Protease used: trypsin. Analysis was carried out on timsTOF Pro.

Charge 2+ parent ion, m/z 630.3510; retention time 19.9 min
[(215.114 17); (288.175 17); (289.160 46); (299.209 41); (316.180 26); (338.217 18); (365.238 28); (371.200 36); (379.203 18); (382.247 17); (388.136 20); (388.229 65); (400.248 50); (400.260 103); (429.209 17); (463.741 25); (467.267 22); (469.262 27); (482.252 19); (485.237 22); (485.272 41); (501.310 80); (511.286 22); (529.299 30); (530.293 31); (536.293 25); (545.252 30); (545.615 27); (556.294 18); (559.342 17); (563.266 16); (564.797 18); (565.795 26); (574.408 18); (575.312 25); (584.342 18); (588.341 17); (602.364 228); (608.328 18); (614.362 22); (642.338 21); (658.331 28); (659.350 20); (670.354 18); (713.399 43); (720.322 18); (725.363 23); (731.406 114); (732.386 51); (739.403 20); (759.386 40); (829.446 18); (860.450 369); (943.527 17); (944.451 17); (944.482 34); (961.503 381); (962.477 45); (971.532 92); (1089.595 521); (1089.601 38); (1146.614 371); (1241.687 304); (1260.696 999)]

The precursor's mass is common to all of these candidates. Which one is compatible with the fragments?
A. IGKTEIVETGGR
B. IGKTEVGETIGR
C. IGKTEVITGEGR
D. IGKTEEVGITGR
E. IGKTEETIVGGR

Answer: E
In terms of matched b and y ions, the counts are 10 for A, 9 for B, 8 for C, 11 for D and 15 for E.

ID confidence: high, 99%
Fragment assignments: 289.160: y3; 388.229: y4; 501.310: y5; 602.364: y6; 731.406: y7; 860.450: y8; 961.503: y9; 1089.595: y10; 1146.614: y11; 299.209: b3; 400.260: b4; 529.299: b5; 658.331: b6; 759.386: b7; 971.532: b9; 215.114: y2-NH3; 371.200: y4-NH3; 584.342: y6-H2O; 713.399: y7-H2O; 944.482: y9-NH3; 536.293: y10-H2O++; 564.797: y11-H2O++; 382.247: b4-H2O; 511.286: b5-H2O